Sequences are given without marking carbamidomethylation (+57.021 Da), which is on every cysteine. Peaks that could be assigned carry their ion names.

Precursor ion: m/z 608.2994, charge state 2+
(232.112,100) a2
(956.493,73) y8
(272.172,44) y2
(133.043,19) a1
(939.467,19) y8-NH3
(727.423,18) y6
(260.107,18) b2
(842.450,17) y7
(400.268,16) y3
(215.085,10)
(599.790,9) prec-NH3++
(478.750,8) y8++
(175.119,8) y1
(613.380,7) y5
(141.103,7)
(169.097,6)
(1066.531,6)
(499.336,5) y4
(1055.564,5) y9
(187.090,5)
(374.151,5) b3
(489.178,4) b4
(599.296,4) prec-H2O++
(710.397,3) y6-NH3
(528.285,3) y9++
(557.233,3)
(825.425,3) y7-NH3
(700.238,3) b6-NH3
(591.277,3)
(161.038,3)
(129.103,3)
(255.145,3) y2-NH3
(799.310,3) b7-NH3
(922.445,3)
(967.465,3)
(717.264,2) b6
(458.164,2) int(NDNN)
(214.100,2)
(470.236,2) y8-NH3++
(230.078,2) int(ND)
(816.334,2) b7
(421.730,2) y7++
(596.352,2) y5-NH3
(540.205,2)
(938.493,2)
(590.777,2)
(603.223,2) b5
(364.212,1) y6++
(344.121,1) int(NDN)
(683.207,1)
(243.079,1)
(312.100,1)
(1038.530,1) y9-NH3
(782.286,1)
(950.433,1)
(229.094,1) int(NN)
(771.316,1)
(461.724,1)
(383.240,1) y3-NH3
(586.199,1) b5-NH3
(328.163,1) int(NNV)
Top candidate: CVNDNNVKPR (prob. 99%)
Molecular formula: C48H82N18O17S | Calculated mass: 1214.5826 Da | Error: +1.4 ppm | Share of listed intensity explained: 86% | Bonds covered: 9 of 9 | Stretches of unproven order: none

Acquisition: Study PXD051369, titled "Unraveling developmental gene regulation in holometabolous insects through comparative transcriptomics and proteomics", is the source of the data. The specimen is from Bombyx mori. Recorded for this sample: material: whole animal; time: pupa, day 3 post-pupation; stage: pupa. The digestion used trypsin. The spectra come from Orbitrap Exploris 480, and fragmentation was by HCD.